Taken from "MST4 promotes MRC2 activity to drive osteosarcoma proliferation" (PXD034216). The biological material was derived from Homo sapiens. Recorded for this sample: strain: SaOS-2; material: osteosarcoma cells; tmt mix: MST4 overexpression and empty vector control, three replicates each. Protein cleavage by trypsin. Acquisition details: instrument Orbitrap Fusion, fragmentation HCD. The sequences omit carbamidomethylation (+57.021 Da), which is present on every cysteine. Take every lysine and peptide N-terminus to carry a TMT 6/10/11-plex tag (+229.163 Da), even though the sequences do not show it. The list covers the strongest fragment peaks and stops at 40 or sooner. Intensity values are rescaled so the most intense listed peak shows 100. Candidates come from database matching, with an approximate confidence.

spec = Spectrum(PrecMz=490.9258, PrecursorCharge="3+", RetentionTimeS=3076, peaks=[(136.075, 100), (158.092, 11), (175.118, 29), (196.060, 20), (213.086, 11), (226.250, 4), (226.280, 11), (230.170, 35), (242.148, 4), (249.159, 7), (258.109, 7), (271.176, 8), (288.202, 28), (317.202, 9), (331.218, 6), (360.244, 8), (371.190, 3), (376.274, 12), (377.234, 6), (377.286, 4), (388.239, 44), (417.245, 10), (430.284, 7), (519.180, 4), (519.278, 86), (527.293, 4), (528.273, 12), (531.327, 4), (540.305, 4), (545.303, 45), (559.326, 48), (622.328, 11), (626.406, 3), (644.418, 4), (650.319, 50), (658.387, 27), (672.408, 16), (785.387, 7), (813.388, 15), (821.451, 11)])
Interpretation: SAMMYIQELR, probability 0.99
Modifications: only the fixed ones
Molecular formula: C61[13C]4H108N15[15N]O18S2
Monoisotopic mass: 1469.7573 Da
Explained intensity: 77%
Bonds covered: 9 of 9
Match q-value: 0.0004
Measured neutral mass: 1469.756 Da
Fragment assignments: 175.12: y1, 288.20: y2, 417.25: y3, 545.30: y4, 658.39: y5, 821.45: y6, 317.20: b1, 388.24: b2, 519.28: b3, 650.32: b4, 813.39: b5, 158.09: y1-NH3, 271.18: y2-NH3, 527.29: y4-H2O, 528.27: y4-NH3, 360.24: a2, 622.33: a4, 785.39: a5, 242.15: int(IQ), 258.11: int(QE), 371.19: int(IQE), 136.08: immonium Y, 230.17: tag ion